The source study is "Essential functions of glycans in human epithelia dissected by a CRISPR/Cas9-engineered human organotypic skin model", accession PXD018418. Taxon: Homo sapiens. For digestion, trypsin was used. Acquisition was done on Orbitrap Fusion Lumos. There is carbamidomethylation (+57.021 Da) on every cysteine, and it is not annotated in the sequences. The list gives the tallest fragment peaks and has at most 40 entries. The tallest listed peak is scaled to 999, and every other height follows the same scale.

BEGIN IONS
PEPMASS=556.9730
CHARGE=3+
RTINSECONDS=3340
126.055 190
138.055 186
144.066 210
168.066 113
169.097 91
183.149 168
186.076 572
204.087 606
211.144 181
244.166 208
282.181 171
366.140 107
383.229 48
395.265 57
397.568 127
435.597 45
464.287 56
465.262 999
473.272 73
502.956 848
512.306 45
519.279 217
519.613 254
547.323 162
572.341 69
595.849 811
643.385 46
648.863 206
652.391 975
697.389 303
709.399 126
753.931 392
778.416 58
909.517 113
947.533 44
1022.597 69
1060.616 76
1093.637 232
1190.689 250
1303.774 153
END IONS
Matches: {"LPALTVHVTQPK with O-linked sugar of composition HexNAc1Hex1 (+365.132 Da) (unlocalised)": 0.90}
Observed mass: 1667.897 Da
Fragment assignments:
m/z 138.055: HexNAc fragment
m/z 144.066: HexNAc fragment
m/z 168.066: HexNAc-2H2O
m/z 169.097: internal PA
m/z 183.149: a2
m/z 186.076: HexNAc-H2O
m/z 204.087: HexNAc
m/z 211.144: b2
m/z 244.166: y2
m/z 282.181: b3
m/z 366.140: HexHexNAc
m/z 383.229: internal PALT
m/z 395.265: b4
m/z 397.568: y11³⁺
m/z 473.272: y4
m/z 502.956: Y1³⁺
m/z 547.323: y10²⁺
m/z 572.341: y5
m/z 595.849: y11²⁺
m/z 652.391: Y0²⁺
m/z 709.399: y6
m/z 753.931: Y1²⁺
m/z 909.517: y8
m/z 1022.597: y9
m/z 1060.616: b10
m/z 1093.637: y10
m/z 1190.689: y11
m/z 1303.774: Y0